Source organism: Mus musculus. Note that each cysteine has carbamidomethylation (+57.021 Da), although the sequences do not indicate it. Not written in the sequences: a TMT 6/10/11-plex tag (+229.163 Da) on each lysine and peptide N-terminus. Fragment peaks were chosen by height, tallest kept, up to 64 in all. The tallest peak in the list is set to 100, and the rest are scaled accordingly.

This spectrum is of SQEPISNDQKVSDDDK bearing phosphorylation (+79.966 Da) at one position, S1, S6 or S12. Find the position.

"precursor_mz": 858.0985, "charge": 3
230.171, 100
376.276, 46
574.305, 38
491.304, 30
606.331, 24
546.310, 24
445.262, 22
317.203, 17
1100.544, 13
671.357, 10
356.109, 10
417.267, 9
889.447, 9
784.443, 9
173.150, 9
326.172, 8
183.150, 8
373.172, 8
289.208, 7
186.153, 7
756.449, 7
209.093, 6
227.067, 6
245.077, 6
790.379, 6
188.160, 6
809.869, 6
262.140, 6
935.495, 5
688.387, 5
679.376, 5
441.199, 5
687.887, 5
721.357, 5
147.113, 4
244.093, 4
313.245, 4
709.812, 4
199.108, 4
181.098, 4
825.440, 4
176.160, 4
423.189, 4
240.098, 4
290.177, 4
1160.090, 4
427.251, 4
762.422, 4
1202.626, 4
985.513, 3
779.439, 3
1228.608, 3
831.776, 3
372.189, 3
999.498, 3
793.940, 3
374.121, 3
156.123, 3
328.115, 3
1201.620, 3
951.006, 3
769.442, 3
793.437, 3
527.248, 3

The ions b7 at 985.513, b8 at 1100.544 and b9 at 1228.608 fit S12 and not S6. When tested against b1 at 317.203, b2 at 445.262 and b3 at 574.305, the placement at S12 holds and the placement at S1 does not. SQEPISNDQKVS(+79.97)DDDK, with S12 as the site.

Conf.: 0.99
Fragment annotation: 376.276 y1 +K | 491.304 y2 +D | 606.331 y3 +D | 721.357 y4 +D | 317.203 b1 +S | 445.262 b2 +Q | 574.305 b3 +E | 671.357 b4 +P | 784.443 b5 +I | 985.513 b7 +SN | 1100.544 b8 +D | 1228.608 b9 +Q | 793.437 b10^2 +K | 790.379 y5-H3PO4 | 889.447 y6-H3PO4 | 687.887 y8-H3PO4^2 | 951.006 y13-H3PO4^2 | 427.251 b2-H2O | 289.208 a1 | 417.267 a2 | 546.310 a3 | 756.449 a5 | 825.440 p-H3PO4^3 | 244.093 int. DQ | 527.248 int. PISND | 230.171 intact tag | 688.387 y8-H3PO4^2 13C | 793.940 b10^2 13C